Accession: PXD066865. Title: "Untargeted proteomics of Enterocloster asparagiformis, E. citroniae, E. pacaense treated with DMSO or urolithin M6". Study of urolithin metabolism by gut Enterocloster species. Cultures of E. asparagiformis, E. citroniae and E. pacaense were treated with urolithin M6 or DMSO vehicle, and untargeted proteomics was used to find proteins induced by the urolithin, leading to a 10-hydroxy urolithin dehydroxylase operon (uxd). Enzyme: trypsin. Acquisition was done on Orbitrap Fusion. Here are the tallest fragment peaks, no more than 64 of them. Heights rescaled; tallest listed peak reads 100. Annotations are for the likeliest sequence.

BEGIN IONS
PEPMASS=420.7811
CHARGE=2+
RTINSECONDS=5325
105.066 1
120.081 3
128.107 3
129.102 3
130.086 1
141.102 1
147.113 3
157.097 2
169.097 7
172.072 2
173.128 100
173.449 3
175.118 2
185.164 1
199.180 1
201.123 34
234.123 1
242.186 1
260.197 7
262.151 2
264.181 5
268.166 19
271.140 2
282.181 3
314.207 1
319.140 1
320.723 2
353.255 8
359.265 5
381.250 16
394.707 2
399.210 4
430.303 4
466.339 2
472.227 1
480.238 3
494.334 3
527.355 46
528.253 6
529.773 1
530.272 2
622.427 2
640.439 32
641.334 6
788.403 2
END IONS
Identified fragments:
129.102 → y1-18
130.086 → y1-17
141.102 → internal-PA-28
147.113 → y1
169.097 → internal-PA
173.128 → a2
201.123 → b2
242.186 → y2-18
260.197 → y2
264.181 → y5^2
268.166 → internal-PAV
282.181 → internal-IPA
314.207 → b3
320.723 → y6^2
359.265 → y3
381.250 → internal-IPAV
430.303 → y4
527.355 → y5
640.439 → y6
Ranking: {"SIIPAVIK": "very strong"}
Modifications: none | Molecular formula: C40H73N9O10 | Calculated monoisotopic mass: 839.5480 Da | Mass error: -0.5 ppm | Source protein: Glutamine synthetase (ABID13_004018, A0AA41FC75) | Taxon: Enterocloster citroniae | Precursor neutral mass: 839.548 Da | Order taken from the database: S1-I2